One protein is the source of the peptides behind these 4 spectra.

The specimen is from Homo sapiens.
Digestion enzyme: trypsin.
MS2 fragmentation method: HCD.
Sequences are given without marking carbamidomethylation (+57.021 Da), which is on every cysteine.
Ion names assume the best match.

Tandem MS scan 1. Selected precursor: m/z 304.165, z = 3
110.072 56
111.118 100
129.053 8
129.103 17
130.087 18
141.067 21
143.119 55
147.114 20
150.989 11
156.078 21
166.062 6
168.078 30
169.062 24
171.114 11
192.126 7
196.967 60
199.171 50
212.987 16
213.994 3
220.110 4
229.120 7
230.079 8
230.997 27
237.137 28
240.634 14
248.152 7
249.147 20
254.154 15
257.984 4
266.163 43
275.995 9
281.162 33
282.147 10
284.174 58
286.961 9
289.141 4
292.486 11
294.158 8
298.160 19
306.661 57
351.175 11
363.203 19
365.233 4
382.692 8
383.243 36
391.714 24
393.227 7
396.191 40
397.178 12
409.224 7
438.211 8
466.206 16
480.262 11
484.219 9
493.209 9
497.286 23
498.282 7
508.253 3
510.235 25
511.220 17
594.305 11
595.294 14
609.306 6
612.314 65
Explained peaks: 110.072 is immonium H | 129.103 is y1-H2O | 130.087 is y1-NH3 | 143.119 is internal GL-CO | 147.114 is y1 | 168.078 is b2-H2O | 169.062 is b2-NH3 | 171.114 is internal GL | 192.126 is y3++ | 229.120 is internal LD | 230.079 is internal DN | 237.137 is internal VH | 240.634 is y4-NH3++ | 249.147 is y4++ | 266.163 is y2-H2O | 281.162 is b3-H2O | 282.147 is b3-NH3 | 284.174 is y2 | 298.160 is prec-H2O+++ | 306.661 is y5++ | 363.203 is y6++ | 365.233 is y3-H2O | 382.692 is b7++ | 383.243 is y3 | 391.714 is y7++ | 396.191 is b4-H2O | 397.178 is b4-NH3 | 466.206 is internal DNVH | 480.262 is y4-NH3 | 497.286 is y4 | 510.235 is b5-H2O | 511.220 is b5-NH3 | 594.305 is y5-H2O | 595.294 is y5-NH3 | 609.306 is b6-H2O | 612.314 is y5
Possible peptides: {"QGLDNVHK": "high, 99%"}

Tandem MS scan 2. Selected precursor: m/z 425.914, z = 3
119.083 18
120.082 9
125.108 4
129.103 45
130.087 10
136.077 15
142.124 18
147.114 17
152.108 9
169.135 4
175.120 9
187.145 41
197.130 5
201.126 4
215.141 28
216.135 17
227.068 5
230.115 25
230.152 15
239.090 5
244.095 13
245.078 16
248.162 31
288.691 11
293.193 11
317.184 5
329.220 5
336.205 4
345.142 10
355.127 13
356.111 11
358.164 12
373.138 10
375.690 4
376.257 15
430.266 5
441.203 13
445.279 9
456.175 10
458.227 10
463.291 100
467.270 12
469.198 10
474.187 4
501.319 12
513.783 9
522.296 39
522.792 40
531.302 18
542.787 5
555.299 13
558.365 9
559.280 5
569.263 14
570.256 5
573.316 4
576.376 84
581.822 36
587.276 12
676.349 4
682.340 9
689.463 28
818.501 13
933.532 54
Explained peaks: 129.103 is y1-H2O | 130.087 is y1-NH3 | 147.114 is y1 | 187.145 is a2 | 197.130 is b2-H2O | 201.126 is internal IS | 215.141 is b2 | 216.135 is internal SK | 227.068 is internal DE-H2O | 230.115 is internal TQ | 230.152 is y2-H2O | 244.095 is internal QD | 245.078 is internal DE | 248.162 is y2 | 288.691 is y5++ | 317.184 is internal SKT | 329.220 is internal ISK | 345.142 is internal TQD | 355.127 is internal QDE-H2O | 358.164 is internal DEI | 373.138 is internal QDE | 376.257 is y3 | 430.266 is internal ISKT | 441.203 is b4-NH3 | 445.279 is y4-H2O | 458.227 is b4 | 463.291 is y4 | 467.270 is y8++ | 474.187 is internal TQDE | 522.296 is y9-H2O++ | 522.792 is y9-NH3++ | 531.302 is y9++ | 558.365 is y5-H2O | 559.280 is a5 | 569.263 is b5-H2O | 573.316 is y10-NH3++ | 576.376 is y5 | 581.822 is y10++ | 587.276 is b5 | 682.340 is b6-H2O | 689.463 is y6 | 818.501 is y7 | 933.532 is y8
Possible peptides: {"LTQDEIISKTK": "high, 99%"}

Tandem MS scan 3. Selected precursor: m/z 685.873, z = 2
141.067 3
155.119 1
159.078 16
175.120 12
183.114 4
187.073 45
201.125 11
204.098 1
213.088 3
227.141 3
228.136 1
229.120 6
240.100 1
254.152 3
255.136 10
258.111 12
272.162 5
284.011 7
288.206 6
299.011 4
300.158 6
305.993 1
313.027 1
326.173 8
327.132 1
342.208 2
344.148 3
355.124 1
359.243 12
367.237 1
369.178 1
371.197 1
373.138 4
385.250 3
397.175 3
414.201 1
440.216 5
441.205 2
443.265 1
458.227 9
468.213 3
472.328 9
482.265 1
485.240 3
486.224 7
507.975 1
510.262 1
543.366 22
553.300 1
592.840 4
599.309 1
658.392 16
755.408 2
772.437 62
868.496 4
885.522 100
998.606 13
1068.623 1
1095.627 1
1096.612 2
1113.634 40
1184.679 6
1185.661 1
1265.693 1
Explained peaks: 159.078 is a2 | 175.120 is y1 | 187.073 is b2 | 201.125 is internal N[Deamidated]L-CO | 228.136 is internal LN | 229.120 is internal N[Deamidated]L | 240.100 is b3-H2O | 258.111 is b3 | 288.206 is y2 | 300.158 is internal AN[Deamidated]L | 342.208 is internal N[Deamidated]LL | 355.124 is b4-H2O | 359.243 is y3 | 371.197 is internal AAN[Deamidated]L | 373.138 is b4 | 414.201 is internal LNDA | 443.265 is y8++ | 458.227 is a5 | 468.213 is b5-H2O | 472.328 is y4 | 486.224 is b5 | 543.366 is y5 | 592.840 is y11++ | 599.309 is b6 | 658.392 is y6 | 755.408 is y7-NH3 | 772.437 is y7 | 868.496 is y8-NH3 | 885.522 is y8 | 998.606 is y9 | 1095.627 is y10-H2O | 1096.612 is y10-NH3 | 1113.634 is y10 | 1184.679 is y11
Possible peptides: {"DAAN[Deamidated]LLNDALAIR": "high, 99%"}

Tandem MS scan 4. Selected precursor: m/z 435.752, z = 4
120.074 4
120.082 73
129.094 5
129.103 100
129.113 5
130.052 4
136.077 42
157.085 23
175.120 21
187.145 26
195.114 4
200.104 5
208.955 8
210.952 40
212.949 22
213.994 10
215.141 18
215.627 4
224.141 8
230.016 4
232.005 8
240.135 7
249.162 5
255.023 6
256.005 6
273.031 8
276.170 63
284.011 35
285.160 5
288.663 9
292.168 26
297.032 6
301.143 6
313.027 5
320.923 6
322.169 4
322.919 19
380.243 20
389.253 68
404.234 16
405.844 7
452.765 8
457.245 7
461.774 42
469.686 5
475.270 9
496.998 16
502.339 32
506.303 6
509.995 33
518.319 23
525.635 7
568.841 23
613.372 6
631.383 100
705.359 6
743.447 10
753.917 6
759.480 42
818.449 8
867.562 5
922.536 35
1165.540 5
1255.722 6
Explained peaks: 120.082 is immonium F | 129.113 is immonium R | 136.077 is immonium Y | 175.120 is y1 | 187.145 is internal TL-CO | 200.104 is internal QA | 215.141 is internal TL | 276.170 is b2 | 292.168 is internal YK | 380.243 is y6++ | 389.253 is y3 | 404.234 is b3 | 452.765 is y7-H2O++ | 457.245 is internal KQAE | 461.774 is y7++ | 475.270 is b4 | 502.339 is y4 | 506.303 is internal TLYK | 518.319 is y8++ | 568.841 is y9++ | 613.372 is y5-H2O | 631.383 is y5 | 705.359 is b6 | 759.480 is y6 | 818.449 is b7 | 922.536 is y7
Possible peptides: {"FKQAETLYKEILTR": "high, 99%"}

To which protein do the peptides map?
Kinesin light chain 1 (KLC1, Q07866).

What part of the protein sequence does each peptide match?
LTQDEIISKTK (19-29), DAANLLNDALAIR (273-285), FKQAETLYKEILTR (397-410), QGLDNVHK (496-503).

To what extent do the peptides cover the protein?
Residues covered: 46; residues in the protein: 573; coverage: 8%.